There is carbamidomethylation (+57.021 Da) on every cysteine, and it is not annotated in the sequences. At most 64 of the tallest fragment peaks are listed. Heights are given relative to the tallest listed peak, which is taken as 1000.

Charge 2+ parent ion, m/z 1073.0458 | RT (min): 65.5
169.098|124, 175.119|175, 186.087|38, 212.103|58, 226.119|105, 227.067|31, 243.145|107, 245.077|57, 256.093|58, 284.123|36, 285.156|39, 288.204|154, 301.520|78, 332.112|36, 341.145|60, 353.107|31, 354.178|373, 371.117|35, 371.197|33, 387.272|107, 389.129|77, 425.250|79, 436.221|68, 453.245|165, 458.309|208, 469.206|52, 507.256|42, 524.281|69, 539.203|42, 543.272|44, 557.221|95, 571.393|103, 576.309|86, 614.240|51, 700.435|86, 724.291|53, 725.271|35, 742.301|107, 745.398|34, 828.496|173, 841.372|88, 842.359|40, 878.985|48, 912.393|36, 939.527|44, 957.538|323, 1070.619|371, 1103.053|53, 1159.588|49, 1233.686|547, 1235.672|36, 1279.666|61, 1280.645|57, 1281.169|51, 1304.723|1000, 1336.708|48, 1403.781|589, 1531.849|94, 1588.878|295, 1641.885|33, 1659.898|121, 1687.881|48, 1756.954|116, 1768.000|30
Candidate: GSEDPAGQVAYLEQEIAVLR
Match confidence: very high
Modifications: none; Precursor mass error: +1.0 ppm; Explained intensity: 83%; Backbone bonds with an ion: 16 of 19; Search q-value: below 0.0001; Taxon: Streptomyces peucetius
Peak identities:
169.098|124 = PA internal, 175.119|175 = y1, 186.087|38 = GQ internal, 212.103|58 = ?, 226.119|105 = PAG internal, 227.067|31 = ED-H2O internal, 243.145|107 = ?, 245.077|57 = ED internal, 256.093|58 = b3-H2O, 284.123|36 = DPA internal, 285.156|39 = GQV internal, 288.204|154 = y2, 301.520|78 = ?, 332.112|36 = SED internal, 341.145|60 = DPAG internal, 353.107|31 = ?, 354.178|373 = PAGQ internal, 371.117|35 = b4-H2O, 371.197|33 = ?, 387.272|107 = y3, 389.129|77 = b4, 425.250|79 = ?, 436.221|68 = ?, 453.245|165 = PAGQV internal, 458.309|208 = y4, 469.206|52 = ?, 507.256|42 = ?, 524.281|69 = PAGQVA internal, 539.203|42 = ?, 543.272|44 = ?, 557.221|95 = b6, 571.393|103 = y5, 576.309|86 = ?, 614.240|51 = b7, 700.435|86 = y6, 724.291|53 = b8-H2O, 725.271|35 = b8-NH3, 742.301|107 = b8, 745.398|34 = ?, 828.496|173 = y7, 841.372|88 = b9, 842.359|40 = ?, 878.985|48 = y16^2, 912.393|36 = ?, 939.527|44 = y8-H2O, 957.538|323 = y8, 1070.619|371 = y9, 1103.053|53 = ?, 1159.588|49 = ?, 1233.686|547 = y10, 1235.672|36 = ?, 1279.666|61 = ?, 1280.645|57 = ?, 1281.169|51 = ?, 1304.723|1000 = y11, 1336.708|48 = ?, 1403.781|589 = y12, 1531.849|94 = y13, 1588.878|295 = y14, 1641.885|33 = y15-H2O, 1659.898|121 = y15, 1687.881|48 = ?, 1756.954|116 = y16, 1768.000|30 = ?

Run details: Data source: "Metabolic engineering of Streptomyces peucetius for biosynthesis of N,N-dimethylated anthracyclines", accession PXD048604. Taxonomy: Streptomyces peucetius subsp. caesius. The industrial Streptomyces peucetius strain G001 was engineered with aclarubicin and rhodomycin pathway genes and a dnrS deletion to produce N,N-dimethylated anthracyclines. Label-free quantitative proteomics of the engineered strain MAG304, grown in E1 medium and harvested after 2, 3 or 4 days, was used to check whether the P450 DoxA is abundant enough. Peptides were produced with trypsin as the protease. Spectra were acquired by HCD fragmentation; the instrument was Q Exactive HF.